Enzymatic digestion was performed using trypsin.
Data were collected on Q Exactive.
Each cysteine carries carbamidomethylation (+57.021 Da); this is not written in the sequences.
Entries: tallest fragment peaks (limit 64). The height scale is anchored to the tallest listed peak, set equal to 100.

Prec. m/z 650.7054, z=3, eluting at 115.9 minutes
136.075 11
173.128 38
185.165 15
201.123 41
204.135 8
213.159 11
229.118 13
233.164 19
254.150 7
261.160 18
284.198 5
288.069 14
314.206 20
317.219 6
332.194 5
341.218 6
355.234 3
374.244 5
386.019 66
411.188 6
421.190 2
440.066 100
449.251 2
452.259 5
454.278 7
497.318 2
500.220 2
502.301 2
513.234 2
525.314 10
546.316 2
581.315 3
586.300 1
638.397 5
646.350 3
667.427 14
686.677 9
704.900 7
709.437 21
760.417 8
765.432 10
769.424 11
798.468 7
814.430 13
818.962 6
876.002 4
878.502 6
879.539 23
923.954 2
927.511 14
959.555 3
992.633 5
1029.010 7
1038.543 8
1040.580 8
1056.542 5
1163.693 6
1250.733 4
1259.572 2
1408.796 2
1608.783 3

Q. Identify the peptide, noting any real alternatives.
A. TVLVEGTSGNLGIALAHIGK
Probability: 99%

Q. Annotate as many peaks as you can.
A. 201.12 -> b_2, 173.13 -> a_2, 879.54 -> y_9, 709.44 -> y_7, 314.21 -> b_3, 769.42 -> y_16(2+), 525.31 -> y_5, 760.42 -> y_16-H2O(2+), 204.14 -> y_2, 704.90 -> y_15(2+), 454.28 -> y_4, 317.22 -> y_3, 1163.69 -> y_12, 818.96 -> y_17(2+), 284.20 -> internal-LGI, 638.40 -> y_6, 992.63 -> y_10, 1250.73 -> y_13, 355.23 -> internal-LGIA, 1408.80 -> y_15

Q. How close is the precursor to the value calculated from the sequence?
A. The expected m/z is 650.7055, making the error -0.1 ppm.